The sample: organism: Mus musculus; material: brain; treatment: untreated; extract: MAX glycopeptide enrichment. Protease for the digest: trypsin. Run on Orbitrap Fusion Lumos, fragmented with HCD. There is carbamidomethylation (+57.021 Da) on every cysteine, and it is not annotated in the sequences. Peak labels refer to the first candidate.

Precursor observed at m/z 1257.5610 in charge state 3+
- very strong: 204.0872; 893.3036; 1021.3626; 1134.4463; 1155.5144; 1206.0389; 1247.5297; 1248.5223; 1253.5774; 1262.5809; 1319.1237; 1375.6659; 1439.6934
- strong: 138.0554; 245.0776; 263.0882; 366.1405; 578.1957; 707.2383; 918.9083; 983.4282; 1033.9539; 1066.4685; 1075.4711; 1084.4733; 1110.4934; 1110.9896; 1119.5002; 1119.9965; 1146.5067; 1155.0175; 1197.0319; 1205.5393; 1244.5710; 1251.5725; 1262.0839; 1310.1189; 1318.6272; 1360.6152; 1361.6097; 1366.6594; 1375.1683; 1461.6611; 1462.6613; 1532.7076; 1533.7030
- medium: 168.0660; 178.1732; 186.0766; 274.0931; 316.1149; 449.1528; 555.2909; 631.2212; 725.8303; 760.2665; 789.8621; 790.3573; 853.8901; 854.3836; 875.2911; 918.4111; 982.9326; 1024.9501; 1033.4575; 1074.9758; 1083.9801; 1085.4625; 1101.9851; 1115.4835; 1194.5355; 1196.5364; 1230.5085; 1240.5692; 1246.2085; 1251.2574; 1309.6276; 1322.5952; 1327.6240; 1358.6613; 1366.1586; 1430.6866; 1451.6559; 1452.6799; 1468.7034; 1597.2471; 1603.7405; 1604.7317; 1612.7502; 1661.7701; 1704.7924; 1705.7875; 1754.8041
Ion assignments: 263.0882 y2 | 449.1528 y4 | 578.1957 y5 | 707.2383 y6 | 893.3036 y8 | 1021.3626 y9 | 1134.4463 y10 | 1247.5297 y11 | 1360.6152 y12 | 1461.6611 y13 | 1532.7076 y14 | 1603.7405 y15 | 1704.7924 y16 | 1066.4685 b9 | 1194.5355 b10 | 1322.5952 b11 | 725.8303 b12++ | 789.8621 b13++ | 854.3836 b14++ | 918.9083 b15++ | 983.4282 b16++ | 1033.9539 b17++ | 1084.4733 b18++ | 1119.9965 b19++ | 1155.5144 b20++ | 1206.0389 b21++ | 1262.5809 b22++ | 1319.1237 b23++ | 1375.6659 b24++ | 1439.6934 b25++ | 1597.2471 b28++ | 1661.7701 b29++ | 1754.8041 b31++ | 245.0776 y2-H2O | 875.2911 y8-H2O | 1230.5085 y11-NH3 | 1024.9501 b17-H2O++ | 1075.4711 b18-H2O++ | 1110.9896 b19-H2O++ | 1146.5067 b20-H2O++ | 1197.0319 b21-H2O++ | 1253.5774 b22-H2O++ | 1310.1189 b23-H2O++ | 1366.6594 b24-H2O++ | 1430.6866 b25-H2O++ | 1251.5725 precursor-H2O+++ | 316.1149 int GEE | 1248.5223 y11 13C | 1361.6097 y12 13C | 1462.6613 y13 13C | 1533.7030 y14 13C | 1604.7317 y15 13C | 1705.7875 y16 13C
Call: AACEQLHQQQQQQQ(+0.98)EETTAATLLLQGEEEGEED
Estimated probability: 40%
Other contenders: AACEQLHQQQQQQ(+0.98)QEETTAATLLLQGEEEGEED, probability 35%; AACEQLHQQQQQ(+0.98)QQEETTAATLLLQGEEEGEED, probability 20%
The site of the modification is ambiguous.
Organism: Mus musculus | Neutral mass: 3769.661 Da